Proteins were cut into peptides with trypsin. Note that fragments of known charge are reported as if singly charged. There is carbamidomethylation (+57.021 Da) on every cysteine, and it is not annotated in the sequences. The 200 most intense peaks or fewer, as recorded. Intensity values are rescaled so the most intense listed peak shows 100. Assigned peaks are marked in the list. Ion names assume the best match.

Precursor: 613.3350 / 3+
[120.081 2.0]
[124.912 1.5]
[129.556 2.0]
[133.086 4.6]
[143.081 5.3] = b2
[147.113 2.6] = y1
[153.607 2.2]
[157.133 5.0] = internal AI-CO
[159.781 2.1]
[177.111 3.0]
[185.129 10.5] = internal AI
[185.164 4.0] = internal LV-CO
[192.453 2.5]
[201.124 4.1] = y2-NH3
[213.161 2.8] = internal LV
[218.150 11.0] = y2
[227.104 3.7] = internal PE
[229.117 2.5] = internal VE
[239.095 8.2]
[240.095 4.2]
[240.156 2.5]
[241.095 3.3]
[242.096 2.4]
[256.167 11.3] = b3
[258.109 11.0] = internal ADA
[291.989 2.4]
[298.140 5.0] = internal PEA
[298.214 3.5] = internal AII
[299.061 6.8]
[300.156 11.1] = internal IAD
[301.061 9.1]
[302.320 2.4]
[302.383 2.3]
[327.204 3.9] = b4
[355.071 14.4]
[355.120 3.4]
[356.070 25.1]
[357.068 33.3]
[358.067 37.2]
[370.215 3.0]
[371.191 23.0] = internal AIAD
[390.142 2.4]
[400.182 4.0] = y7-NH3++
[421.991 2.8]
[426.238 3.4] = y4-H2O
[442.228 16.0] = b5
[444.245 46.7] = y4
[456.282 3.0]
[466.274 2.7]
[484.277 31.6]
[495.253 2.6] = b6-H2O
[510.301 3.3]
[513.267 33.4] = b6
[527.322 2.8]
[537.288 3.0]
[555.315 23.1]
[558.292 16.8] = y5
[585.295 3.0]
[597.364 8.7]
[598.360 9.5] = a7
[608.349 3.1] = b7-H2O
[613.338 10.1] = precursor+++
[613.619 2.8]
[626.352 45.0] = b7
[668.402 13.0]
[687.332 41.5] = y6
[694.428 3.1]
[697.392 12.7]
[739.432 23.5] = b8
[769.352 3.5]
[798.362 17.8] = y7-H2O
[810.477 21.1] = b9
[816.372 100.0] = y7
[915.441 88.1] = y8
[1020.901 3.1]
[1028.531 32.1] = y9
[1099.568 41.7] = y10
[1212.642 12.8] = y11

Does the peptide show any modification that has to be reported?
No, none to report.

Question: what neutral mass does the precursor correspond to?
1836.983 Da; that is (m/z − 1.00728) times 3.

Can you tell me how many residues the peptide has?
18 residues long.

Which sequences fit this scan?
AAIADAIIALVEENPEAK 99%

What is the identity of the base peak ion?
m/z: 816.372 | Ion: y7 | Description: the last 7 residues (EENPEAK), charge 1+

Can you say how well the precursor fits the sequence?
Calculation gives m/z 613.3350, hence an error of -0.1 ppm.

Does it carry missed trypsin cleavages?
None.

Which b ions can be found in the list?
b2, b3, b4, b5, b6, b7, b8 and b9.